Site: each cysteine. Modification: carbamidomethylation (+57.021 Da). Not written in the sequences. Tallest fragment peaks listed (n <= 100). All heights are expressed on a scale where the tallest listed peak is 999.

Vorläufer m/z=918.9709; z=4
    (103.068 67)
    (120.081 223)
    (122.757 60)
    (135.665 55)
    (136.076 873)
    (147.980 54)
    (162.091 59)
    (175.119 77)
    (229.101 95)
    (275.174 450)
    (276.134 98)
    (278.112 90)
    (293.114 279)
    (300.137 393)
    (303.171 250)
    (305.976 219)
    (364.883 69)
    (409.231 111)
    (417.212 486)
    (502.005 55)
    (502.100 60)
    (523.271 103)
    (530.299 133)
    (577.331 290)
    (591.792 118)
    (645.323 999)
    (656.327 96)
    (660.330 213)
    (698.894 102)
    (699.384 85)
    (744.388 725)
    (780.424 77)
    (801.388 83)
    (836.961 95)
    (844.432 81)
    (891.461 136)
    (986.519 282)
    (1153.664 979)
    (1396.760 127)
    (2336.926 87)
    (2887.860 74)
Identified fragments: 175.119 [y(1) +R] | 409.231 [y(3) +PH] | 523.271 [y(4) +N] | 660.330 [y(5) +H] | 1153.664 [y(10)] | 577.331 [y(10)²⁺] | 1396.760 [y(13) +GSV] | 698.894 [y(13)²⁺] | 780.424 [y(14)²⁺ +Y] | 836.961 [y(15)²⁺ +L] | 986.519 [y(18)²⁺ +PMA] | 303.171 [b(2) +[Delta:H(2)C(2)]-LY] | 417.212 [b(3) +N] | 530.299 [b(4) +L] | 645.323 [b(5) +D] | 744.388 [b(6) +V] | 891.461 [b(7) +F] | 275.174 [a(2)] | 229.101 [internal PM] | 276.134 [internal FQ] | 278.112 [internal YN] | 293.114 [internal YE] | 300.137 [internal PMA] | 120.081 [immonium F] | 136.076 [immonium Y]
Sequence: [Delta:H(2)C(2)]-LYNLDVFQYELYNPMALYGSVPVLLAHNPHR
Conf.: 90%
Modifications: an acetaldehyde adduct on the N-terminus
Monoisotopic mass: 3671.8599 Da
Error: -1.5 ppm
Explained intensity: 85%
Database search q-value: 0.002
Taxon: Homo sapiens
Neutral mass: 3671.854 Da
Order not shown by the fragments: L1-Y2, Q8-N13, P14-A16, G19-V21, P22-A26, P29-H30

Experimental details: Organism(s): Homo sapiens. Sample details: run type: fraction series; material: kidney cortex biopsy, pooled; fraction: gel slice 07. Digested with trypsin. Instrument for these spectra: Q Exactive HF.